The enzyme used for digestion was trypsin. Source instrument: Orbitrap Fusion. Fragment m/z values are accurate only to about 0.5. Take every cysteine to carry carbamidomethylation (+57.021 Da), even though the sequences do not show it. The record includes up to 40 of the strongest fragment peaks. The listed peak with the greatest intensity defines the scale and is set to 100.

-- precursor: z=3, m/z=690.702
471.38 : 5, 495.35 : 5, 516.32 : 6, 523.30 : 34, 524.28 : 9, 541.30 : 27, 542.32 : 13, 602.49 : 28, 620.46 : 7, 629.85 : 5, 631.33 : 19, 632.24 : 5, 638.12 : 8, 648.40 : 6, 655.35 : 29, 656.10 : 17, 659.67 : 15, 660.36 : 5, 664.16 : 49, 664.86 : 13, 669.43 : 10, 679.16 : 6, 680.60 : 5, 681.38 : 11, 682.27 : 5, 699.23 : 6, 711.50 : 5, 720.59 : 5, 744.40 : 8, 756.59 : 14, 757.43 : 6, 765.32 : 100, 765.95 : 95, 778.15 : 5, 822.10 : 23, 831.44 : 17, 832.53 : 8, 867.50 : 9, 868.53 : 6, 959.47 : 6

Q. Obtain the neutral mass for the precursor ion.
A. Take the m/z, subtract 1.00728, multiply what remains by 3, and you get 2069.084 Da.

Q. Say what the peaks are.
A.
- 516.32: y6
- 631.33: y7
- 744.40: y8
- 831.44: y9
- 959.47: y10
- 602.49: y12^2+
- 659.67: y13^2+
- 765.32: y15^2+
- 822.10: y16^2+
- 541.30: b5
- 867.50: b8
- 664.16: b12^2+
- 720.59: b13^2+
- 756.59: y15-H2O^2+
- 523.30: b5-H2O
- 632.24: y7 13C
- 832.53: y9 13C
- 868.53: b8 13C

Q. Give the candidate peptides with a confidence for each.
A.
#1 EKGILPNDPFQSIDVGGVGK 99%